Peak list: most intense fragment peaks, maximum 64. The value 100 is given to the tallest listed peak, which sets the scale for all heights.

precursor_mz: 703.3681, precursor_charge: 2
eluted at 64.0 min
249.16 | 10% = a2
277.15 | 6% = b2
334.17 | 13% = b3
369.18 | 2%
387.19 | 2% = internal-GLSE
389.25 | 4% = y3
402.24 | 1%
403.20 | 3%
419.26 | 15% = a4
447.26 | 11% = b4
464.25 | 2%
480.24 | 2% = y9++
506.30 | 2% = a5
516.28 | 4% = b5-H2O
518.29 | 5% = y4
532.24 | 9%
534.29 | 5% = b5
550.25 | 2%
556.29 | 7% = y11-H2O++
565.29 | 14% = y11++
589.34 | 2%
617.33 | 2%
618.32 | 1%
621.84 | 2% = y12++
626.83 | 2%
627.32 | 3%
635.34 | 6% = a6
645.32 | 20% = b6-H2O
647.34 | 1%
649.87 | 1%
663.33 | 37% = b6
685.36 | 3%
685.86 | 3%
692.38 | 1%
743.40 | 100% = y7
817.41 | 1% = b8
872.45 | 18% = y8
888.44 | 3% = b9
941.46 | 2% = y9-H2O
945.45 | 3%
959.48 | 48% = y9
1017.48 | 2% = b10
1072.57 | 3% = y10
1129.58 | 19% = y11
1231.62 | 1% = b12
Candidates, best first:
- YLGLSEPGAQ[+0.9840]TLR (confidence 0.99)
Modified residues: deamidation on Q10
Formula: C62H100N16O21
Theoretical neutral mass: 1404.7249 Da
Precursor neutral mass: 1404.722 Da
Order taken from the database: P7-G8, T11-L12

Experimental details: Enzymatic digestion was performed using trypsin. Recorded with CID fragmentation (instrument: LTQ Orbitrap Velos).